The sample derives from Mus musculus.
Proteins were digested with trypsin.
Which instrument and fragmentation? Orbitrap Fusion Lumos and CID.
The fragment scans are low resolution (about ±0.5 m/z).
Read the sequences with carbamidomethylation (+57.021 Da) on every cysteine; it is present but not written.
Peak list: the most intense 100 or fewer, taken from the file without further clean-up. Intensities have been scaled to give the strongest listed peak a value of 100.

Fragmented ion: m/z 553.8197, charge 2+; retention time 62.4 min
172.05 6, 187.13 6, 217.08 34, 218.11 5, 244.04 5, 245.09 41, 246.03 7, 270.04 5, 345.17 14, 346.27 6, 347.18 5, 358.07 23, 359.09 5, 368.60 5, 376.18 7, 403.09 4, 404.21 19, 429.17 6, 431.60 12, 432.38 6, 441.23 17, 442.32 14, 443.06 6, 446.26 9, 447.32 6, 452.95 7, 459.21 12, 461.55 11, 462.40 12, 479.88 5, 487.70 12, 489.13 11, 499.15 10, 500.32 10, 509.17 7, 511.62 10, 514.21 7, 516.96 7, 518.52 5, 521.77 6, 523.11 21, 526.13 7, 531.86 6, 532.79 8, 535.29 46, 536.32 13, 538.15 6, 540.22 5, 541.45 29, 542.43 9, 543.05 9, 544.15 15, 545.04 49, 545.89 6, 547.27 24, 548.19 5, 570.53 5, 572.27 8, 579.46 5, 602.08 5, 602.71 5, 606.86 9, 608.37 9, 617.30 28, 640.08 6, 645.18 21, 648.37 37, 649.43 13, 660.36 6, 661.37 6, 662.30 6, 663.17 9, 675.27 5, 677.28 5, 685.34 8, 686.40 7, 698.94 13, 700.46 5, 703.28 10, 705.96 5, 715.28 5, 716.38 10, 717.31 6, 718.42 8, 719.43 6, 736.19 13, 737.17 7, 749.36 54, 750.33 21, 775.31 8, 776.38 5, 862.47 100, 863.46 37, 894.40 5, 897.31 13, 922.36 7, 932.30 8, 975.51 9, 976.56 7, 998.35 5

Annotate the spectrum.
[(347.18, "y3 +TVK"), (404.21, "y4 +G"), (535.29, "y5 +M"), (648.37, "y6 +I"), (749.36, "y7 +T"), (862.47, "y8 +I"), (975.51, "y9 +L"), (245.09, "b2 +ML"), (358.07, "b3 +I"), (459.21, "b4 +T"), (572.27, "b5 +I"), (703.28, "b6 +M"), (441.23, "b4-H2O"), (685.34, "b6-H2O"), (217.08, "a2"), (545.04, "precursor-H2O++"), (359.09, "b3 iso1"), (536.32, "y5 iso1"), (649.43, "y6 iso1"), (750.33, "y7 iso1"), (863.46, "y8 iso1"), (976.56, "y9 iso1")]

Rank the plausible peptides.
MLITIMGTVK
Confidence: 90%
Alternative assignments: n/a

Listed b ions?
b2, b3, b4, b5 and b6.

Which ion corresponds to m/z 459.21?
m/z 459.21 is labelled b4, which refers to the first 4 residues (MLIT), charge 1+.